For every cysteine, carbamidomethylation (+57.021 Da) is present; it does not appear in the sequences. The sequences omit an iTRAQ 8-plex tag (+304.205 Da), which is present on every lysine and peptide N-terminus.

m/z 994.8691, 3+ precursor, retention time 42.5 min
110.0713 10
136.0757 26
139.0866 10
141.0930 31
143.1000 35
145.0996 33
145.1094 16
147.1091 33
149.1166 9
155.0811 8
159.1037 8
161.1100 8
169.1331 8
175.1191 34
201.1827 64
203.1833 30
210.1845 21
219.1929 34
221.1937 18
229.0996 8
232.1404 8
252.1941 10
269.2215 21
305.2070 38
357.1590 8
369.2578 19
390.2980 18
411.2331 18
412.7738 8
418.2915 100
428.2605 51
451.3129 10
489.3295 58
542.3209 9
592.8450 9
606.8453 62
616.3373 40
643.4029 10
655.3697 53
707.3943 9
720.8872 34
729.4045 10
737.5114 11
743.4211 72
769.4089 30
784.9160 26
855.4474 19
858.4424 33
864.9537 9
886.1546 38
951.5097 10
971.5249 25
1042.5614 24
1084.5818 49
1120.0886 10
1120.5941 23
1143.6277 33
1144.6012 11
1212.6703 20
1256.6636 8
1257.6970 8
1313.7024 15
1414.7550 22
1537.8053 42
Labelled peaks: 175.1191 is y1; 232.1404 is y2; 357.1590 is internal PMQ; 369.2578 is b1²⁺; 411.2331 is y4-NH3; 412.7738 is b2²⁺; 428.2605 is y4; 542.3209 is b4²⁺; 606.8453 is b5²⁺; 655.3697 is b6²⁺; 720.8872 is b7²⁺; 737.5114 is b1; 743.4211 is y7; 784.9160 is b8²⁺; 855.4474 is b10-NH3²⁺; 858.4424 is y8; 971.5249 is y9; 1042.5614 is y10; 1120.5941 is b15²⁺; 1143.6277 is y11; 1212.6703 is b5; 1313.7024 is y13; 1414.7550 is y14
Assignment: KSVCEPMQTGITAIDAMIPVGR
P(correct): 99%
Modifications: only the fixed ones
Error: -3.6 ppm
Matched intensity: 40%
Bonds covered: 16 of 21
Protein: ATP synthase subunit alpha (atpA, B0JWV1)
Location: 141-162
Organism: Microcystis aeruginosa
Neutral mass: 2981.585 Da
Residues the ladder does not order: V3-C4, G10-I11, A16-I18, P19-V20

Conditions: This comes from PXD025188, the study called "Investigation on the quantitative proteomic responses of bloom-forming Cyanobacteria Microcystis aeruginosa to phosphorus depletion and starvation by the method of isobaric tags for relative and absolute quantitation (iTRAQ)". This one is from Microcystis aeruginosa. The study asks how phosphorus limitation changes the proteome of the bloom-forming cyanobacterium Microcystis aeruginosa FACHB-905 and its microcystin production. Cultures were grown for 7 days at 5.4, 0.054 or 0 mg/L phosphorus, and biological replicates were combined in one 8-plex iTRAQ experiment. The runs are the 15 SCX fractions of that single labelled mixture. Experimental condition: strain: FACHB-905; material: cells; medium: BG-11 with varied phosphorus; time: 7 days; mixed conditions: phosphorus 5.4 mg/L (2 replicates), 0.054 mg/L (3 replicates), 0 mg/L (3 replicates); fraction: SCX fraction 10. Digestion was done with trypsin. Instrument used: Q Exactive HF. Fragmentation used: HCD.